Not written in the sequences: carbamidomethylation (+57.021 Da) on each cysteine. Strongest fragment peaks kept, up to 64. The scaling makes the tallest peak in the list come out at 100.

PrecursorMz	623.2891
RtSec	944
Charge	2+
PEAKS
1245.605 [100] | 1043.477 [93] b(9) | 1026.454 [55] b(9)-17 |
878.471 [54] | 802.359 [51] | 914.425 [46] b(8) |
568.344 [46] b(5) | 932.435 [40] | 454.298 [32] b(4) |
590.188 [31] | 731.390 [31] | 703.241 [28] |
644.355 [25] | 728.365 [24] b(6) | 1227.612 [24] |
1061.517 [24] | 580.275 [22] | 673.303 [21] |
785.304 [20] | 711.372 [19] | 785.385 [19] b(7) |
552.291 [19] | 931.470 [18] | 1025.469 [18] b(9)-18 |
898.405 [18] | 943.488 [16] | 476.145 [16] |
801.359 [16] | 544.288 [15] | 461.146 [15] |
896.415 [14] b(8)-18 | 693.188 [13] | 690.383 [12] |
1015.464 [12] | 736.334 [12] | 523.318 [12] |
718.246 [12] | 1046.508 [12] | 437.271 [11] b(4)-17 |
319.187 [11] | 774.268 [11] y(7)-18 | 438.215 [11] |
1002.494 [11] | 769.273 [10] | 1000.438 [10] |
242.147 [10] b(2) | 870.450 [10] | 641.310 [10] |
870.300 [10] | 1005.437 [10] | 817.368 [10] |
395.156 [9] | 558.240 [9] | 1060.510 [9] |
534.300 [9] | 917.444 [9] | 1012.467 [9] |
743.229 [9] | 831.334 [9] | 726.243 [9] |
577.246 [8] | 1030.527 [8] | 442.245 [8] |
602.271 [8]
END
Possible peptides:
  QIVLNCGEEPS 99%
PTMs: only the fixed ones
Bonds covered: 7 of 10
Neutral mass: 1244.564 Da

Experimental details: Enzyme: trypsin. Data acquired on timsTOF Pro.